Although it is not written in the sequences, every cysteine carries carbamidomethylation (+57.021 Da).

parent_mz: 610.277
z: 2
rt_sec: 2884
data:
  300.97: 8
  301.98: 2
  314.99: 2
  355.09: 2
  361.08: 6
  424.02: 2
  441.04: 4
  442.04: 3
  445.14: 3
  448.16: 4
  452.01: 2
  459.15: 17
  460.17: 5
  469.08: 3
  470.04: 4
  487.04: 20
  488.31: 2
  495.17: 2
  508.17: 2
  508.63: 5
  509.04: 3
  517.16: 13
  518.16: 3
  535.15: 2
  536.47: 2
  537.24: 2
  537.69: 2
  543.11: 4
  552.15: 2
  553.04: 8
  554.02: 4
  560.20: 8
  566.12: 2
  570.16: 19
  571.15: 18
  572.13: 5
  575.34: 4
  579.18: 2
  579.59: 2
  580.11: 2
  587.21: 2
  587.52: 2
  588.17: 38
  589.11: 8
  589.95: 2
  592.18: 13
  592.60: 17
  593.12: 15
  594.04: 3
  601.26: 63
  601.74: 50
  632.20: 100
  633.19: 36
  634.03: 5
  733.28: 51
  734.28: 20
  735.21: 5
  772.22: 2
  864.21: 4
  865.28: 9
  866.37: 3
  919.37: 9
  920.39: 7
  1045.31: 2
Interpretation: ADNWTPSSWR (0.99)
PTMs: none
Monoisotopic mass: 1218.5418 Da
Intensity explained: 64%
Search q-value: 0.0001
Order taken from the database: A1-N3
Identified fragments: b3 at 300.97; y2 at 361.08; y3 at 448.16; a4 at 459.15; b4-18 at 469.08; b4-17 at 470.04; b4 at 487.04; y4-18 or y8^2+ at 517.16; y4 at 535.15; b5-18 at 570.16; b5 at 588.17; b5 isotope at 589.11; p-18^2+ at 601.26; y5 at 632.20; y5 isotope at 633.19; y6 at 733.28; y6 isotope at 734.28; b7 at 772.22; y7 at 919.37; y7 isotope at 920.39; b9 at 1045.31

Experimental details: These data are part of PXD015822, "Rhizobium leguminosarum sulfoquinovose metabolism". The analysed material came from Rhizobium cf. leguminosarum. Digestion enzyme: trypsin. MS/MS on LTQ Orbitrap Elite, fragmentation by CID. MS2 resolution: low (0.5 m/z tolerance).